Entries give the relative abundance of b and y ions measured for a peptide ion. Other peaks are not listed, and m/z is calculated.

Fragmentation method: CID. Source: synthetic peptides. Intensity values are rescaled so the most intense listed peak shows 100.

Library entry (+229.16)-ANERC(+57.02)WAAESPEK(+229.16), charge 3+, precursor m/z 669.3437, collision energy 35
301.207 (20) (b1)
301.689 (4) (y3++)
345.205 (5) (y4++)
350.701 (15) (b4++)
376.276 (41) (y1)
415.250 (5) (b2)
430.716 (11) (b5++)
445.245 (3) (y6++)
505.318 (20) (y2)
523.756 (12) (b6++)
544.293 (23) (b3)
559.274 (37) (b7++)
594.793 (49) (b8++)
602.371 (100) (y3)
653.819 (1) (y9++)
659.314 (68) (b9++)
689.403 (84) (y4)
700.394 (3) (b4)
702.830 (52) (b10++)
731.869 (41) (y10++)
751.356 (4) (b11++)
796.390 (5) (y11++)
815.878 (37) (b12++)
818.446 (21) (y5)
853.412 (11) (y12++)
889.483 (39) (y6)
960.520 (8) (y7)
1046.504 (1) (b6)
1117.541 (4) (b7)
1146.599 (5) (y8)
1188.578 (4) (b8)
1306.630 (4) (y9)
1317.621 (9) (b9)
1404.653 (5) (b10)

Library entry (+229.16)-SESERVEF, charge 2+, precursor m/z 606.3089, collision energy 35
317.202 (2) (b1)
409.714 (22) (b5++)
446.245 (9) (b2)
459.248 (6) (b6++)
523.769 (44) (b7++)
533.277 (100) (b3)
550.298 (10) (y4)
662.319 (11) (b4)
679.341 (3) (y5)
766.373 (8) (y6)
895.416 (3) (y7)

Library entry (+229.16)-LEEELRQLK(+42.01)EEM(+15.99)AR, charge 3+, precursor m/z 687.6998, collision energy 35
472.297 (1) (b2)
500.287 (2) (b6++)
601.339 (2) (b3)
666.359 (100) (y10++)
705.911 (2) (b9++)
730.382 (10) (b4)
770.433 (5) (b10++)
795.401 (1) (y12++)
821.382 (3) (y6)
834.954 (6) (b11++)
843.466 (1) (b5)
908.472 (1) (b12++)
943.990 (2) (b13++)

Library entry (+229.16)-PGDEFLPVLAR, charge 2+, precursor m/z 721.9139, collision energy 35
359.240 (2) (y3)
384.244 (3) (b2)
499.271 (81) (b3)
555.361 (11) (y5)
628.314 (13) (b4)
668.445 (7) (y6)
775.382 (16) (b5)
815.514 (18) (y7)
888.466 (43) (b6)
944.556 (100) (y8)
985.519 (2) (b7)
1059.583 (4) (y9)
1084.588 (16) (b8)
1116.605 (5) (y10)
1197.672 (9) (b9)
1268.709 (13) (b10)